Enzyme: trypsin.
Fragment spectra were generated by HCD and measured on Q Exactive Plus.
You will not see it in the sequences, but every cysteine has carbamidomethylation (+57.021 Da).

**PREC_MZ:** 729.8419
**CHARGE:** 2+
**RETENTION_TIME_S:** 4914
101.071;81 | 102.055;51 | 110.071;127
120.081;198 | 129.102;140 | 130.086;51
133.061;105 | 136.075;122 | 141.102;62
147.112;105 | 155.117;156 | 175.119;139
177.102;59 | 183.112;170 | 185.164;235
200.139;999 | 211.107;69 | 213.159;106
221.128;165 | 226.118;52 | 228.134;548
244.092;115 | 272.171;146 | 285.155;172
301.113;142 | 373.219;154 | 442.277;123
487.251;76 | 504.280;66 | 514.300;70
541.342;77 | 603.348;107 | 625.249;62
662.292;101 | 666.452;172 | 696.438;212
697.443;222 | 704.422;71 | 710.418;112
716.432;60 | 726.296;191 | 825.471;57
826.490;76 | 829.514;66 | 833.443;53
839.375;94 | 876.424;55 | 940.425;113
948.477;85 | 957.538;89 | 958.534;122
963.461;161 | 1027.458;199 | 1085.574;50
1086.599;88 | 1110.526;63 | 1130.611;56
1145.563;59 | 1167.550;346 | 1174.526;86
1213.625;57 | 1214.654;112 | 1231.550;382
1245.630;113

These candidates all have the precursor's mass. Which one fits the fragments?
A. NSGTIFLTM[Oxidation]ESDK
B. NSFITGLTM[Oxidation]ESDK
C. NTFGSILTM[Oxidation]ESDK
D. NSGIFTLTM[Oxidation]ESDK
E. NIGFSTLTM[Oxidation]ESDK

Best fit: E
How many b and y ions does each candidate match? 5 for A, 5 for B, 5 for C, 6 for D and 10 for E.

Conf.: confident
Ions assigned:
102.055: imm E
120.081: imm F
129.102: y1-H2O+
130.086: y1-NH3+
147.112: y1+
200.139: a2+
211.107: b2-NH3+
228.134: b2+
285.155: b3+
625.249: y5+
726.296: y6+
839.375: y7+
876.424: y8-CH4SO+
940.425: y8+
963.461: b9-H2O+
1027.458: y9+
1110.526: y10-CH4SO+
1167.550: y11-CH4SO+
1174.526: y10+
1231.550: y11+